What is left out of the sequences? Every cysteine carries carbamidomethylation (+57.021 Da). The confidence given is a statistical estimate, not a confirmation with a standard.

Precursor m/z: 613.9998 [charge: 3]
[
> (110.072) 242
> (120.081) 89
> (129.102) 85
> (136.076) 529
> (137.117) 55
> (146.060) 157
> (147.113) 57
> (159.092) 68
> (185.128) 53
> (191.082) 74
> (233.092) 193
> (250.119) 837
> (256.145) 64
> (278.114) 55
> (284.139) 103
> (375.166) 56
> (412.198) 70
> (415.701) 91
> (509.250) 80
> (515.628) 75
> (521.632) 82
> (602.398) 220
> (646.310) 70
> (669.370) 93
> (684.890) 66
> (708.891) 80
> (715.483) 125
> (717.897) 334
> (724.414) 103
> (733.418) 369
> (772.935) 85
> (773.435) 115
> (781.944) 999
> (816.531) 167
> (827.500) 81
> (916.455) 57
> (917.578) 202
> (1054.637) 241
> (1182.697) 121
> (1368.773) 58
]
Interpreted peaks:
147.113 → y1 +K
602.398 → y5
715.483 → y6 +L
816.531 → y7 +T
917.578 → y8 +T
1054.637 → y9 +H
1182.697 → y10 +Q
1368.773 → y11 +W
684.890 → y11++
733.418 → y12++ +P
781.944 → y13++ +P
521.632 → y13+++
278.114 → b2 +NY
375.166 → b3 +P
129.102 → y1-H2O
724.414 → y12-H2O++
772.935 → y13-H2O++
773.435 → y13-NH3++
250.119 → a2
256.145 → int PW-CO
284.139 → int PW
412.198 → int PWQ
509.250 → int PPWQ
646.310 → int PPWQH
110.072 → imm H
136.076 → imm Y
159.092 → imm W
Leading candidate: NYPPWQHTTLSVLRK [near certain, 99%]
Modified residues: none
Molecular formula: C85H130N24O22
Error: -0.9 ppm
Protein match: Leucine--tRNA ligase, cytoplasmic (LARS1, Q9P2J5)
Location: 943-957
Precursor neutral mass: 1838.978 Da
Residues whose order the peaks leave open: N1-Y2, S11-R14

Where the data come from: Taxon: Homo sapiens. Experimental condition: strain: HEK293; material: cells; extract: total proteome; method: SILAC labelling; fraction: 12. Proteolytic enzyme: trypsin. For these spectra the fragmentation method was HCD.